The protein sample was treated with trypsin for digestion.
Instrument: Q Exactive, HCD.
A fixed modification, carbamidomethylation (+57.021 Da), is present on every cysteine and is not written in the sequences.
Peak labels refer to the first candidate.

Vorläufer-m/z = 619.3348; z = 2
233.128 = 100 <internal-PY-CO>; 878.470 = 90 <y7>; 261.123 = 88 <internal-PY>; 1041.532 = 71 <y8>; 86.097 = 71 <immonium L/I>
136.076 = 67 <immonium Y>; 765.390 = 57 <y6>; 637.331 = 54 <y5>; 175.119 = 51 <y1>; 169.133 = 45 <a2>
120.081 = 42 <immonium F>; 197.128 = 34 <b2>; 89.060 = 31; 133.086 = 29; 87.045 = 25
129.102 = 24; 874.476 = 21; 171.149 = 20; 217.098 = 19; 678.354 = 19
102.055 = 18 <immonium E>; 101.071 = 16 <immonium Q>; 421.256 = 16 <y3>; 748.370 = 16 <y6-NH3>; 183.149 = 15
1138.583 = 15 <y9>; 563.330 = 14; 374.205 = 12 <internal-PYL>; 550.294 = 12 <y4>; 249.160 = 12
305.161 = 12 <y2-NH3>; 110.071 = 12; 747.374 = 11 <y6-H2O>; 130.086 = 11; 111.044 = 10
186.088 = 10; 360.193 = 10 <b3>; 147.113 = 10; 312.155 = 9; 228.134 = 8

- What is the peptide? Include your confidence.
  VPYLQSEVFR
Confidence in the match: 99%

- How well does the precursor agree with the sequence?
  Since the calculated m/z is 619.3324, the error works out to +3.9 ppm.

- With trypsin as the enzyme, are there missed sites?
  None.

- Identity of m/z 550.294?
  m/z: 550.294 | Ion: y4 | Description: the last 4 residues (EVFR), charge 1+

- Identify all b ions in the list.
  b2 and b3.